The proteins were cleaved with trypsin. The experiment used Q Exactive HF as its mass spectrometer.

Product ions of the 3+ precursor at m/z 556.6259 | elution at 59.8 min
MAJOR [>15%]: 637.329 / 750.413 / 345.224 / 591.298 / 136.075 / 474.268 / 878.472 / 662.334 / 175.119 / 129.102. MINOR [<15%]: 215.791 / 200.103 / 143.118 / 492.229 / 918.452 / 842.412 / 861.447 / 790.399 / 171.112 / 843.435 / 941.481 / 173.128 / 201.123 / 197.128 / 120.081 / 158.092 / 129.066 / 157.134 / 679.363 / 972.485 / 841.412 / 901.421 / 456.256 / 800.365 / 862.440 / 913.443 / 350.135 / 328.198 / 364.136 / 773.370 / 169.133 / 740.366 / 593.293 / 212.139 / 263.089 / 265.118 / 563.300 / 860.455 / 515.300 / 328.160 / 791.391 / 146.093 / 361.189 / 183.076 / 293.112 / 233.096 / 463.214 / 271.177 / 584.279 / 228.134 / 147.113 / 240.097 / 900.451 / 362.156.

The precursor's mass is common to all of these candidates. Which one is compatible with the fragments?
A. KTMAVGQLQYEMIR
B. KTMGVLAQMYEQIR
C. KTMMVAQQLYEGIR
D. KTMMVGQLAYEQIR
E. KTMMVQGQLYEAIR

Option C. Per candidate, the matched b and y ions number 2 for A, 2 for B, 12 for C, 4 for D and 4 for E.

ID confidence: confident, 99%
Matched peaks: 175.119 is y1 +R; 345.224 is y3 +GI; 474.268 is y4 +E; 637.329 is y5 +Y; 750.413 is y6 +L; 878.472 is y7 +Q; 361.189 is b3 +KTM; 492.229 is b4 +M; 591.298 is b5 +V; 662.334 is b6 +A; 790.399 is b7 +Q; 918.452 is b8 +Q; 158.092 is y1-17; 271.177 is y2-17; 328.198 is y3-17; 456.256 is y4-18; 860.455 is y7-18; 861.447 is y7-17; 212.139 is b2-18; 773.370 is b7-17; 901.421 is b8-17; 563.300 is a5; 143.118 is int(VA-28); 171.112 is int(VA); 200.103 is int(AQ); 233.096 is int(TM); 263.089 is int(MM); 265.118 is int(YE-28); 293.112 is int(YE); 328.160 is int(AQQ); 350.135 is int(YEG); 362.156 is int(MMV); 364.136 is int(TMM); 136.075 is immonium Y